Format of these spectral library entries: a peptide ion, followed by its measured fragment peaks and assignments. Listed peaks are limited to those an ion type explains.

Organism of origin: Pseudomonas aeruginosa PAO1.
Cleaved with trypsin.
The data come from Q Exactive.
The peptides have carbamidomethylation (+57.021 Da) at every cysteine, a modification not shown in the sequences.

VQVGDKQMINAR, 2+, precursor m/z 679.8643
(175.119,143) "y1";
(200.140,44) "a2";
(211.107,256) "b2-NH3";
(228.134,999) "b2";
(246.157,41) "y2";
(299.205,86) "a3";
(327.202,97) "b3";
(360.199,96) "y3";
(473.283,51) "y4";
(516.767,101) "y9²⁺";
(566.300,369) "y10²⁺";
(604.324,163) "y5";
(621.324,142) "y11-H2O²⁺";
(621.816,264) "y11-NH3²⁺";
(630.332,115) "y11²⁺";
(732.381,278) "y6";
(860.476,281) "y7";
(975.510,104) "y8";
(1032.525,677) "y9";
(1131.591,803) "y10"
Match confidence: 0.99

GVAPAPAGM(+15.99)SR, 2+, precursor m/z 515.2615
(72.082,80) "Imm-V";
(104.053,78) "Imm-M";
(129.102,356) "a2";
(141.102,382) "AP-CO internal";
(157.097,462) "b2";
(169.097,479) "AP internal";
(228.135,158) "b3";
(240.134,58) "APA internal";
(317.653,999) "y6²⁺";
(353.168,50) "y7²⁺";
(401.698,358) "y8²⁺";
(437.218,66) "y9²⁺";
(466.206,57) "y4";
(537.241,54) "y5";
(570.301,245) "y6-CH4SO";
(634.297,773) "y6";
(705.332,62) "y7";
(738.383,217) "y8-CH4SO";
(802.386,227) "y8"
Match confidence: 0.99